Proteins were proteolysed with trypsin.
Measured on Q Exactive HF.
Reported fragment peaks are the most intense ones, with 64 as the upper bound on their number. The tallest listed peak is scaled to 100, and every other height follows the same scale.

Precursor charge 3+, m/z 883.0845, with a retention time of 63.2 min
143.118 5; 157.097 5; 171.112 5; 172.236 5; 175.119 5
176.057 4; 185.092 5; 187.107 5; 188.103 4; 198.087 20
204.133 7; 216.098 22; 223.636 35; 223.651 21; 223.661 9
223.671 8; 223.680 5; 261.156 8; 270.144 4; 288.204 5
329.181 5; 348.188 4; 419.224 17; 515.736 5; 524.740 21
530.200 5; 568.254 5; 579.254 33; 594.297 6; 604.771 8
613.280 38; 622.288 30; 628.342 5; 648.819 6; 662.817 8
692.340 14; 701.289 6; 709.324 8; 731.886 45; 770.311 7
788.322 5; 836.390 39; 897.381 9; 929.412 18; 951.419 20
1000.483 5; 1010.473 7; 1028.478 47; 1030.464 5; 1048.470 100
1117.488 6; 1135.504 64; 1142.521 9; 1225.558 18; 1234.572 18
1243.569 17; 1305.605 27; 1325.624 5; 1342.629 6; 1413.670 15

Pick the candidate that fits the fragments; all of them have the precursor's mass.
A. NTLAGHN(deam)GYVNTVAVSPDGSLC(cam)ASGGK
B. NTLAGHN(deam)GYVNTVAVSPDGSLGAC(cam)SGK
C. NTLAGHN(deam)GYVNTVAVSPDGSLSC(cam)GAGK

A, which is NTLAGHN(deam)GYVNTVAVSPDGSLC(cam)ASGGK.

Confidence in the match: 98%
Explained peaks:
int(VA-CO): 143.118
int(SP-CO): 157.097
int(VA): 171.112
int(SP): 185.092
y2-NH3: 187.107
a2: 188.103
b2-H2O: 198.087
y2: 204.133
b2: 216.098
y3: 261.156
b3: 329.181
y4: 348.188
y5: 419.224
y11-H2O^2: 515.736
y11^2: 524.740
y12^2: 568.254
y6: 579.254
b6: 594.297
b12-H2O^2: 613.280
b12^2: 622.288
b13-H2O^2: 662.817
y7: 692.340
b7: 709.324
y9: 836.390
b9: 929.412
y10: 951.419
a10: 1000.483
b10-H2O: 1010.473
b10: 1028.478
y11-H2O: 1030.464
y11: 1048.470
y12-H2O: 1117.488
y12: 1135.504
b11: 1142.521
b12-H2O: 1225.558
y13: 1234.572
b12: 1243.569
y14: 1305.605
b13-NH3: 1325.624
b13: 1342.629
b14: 1413.670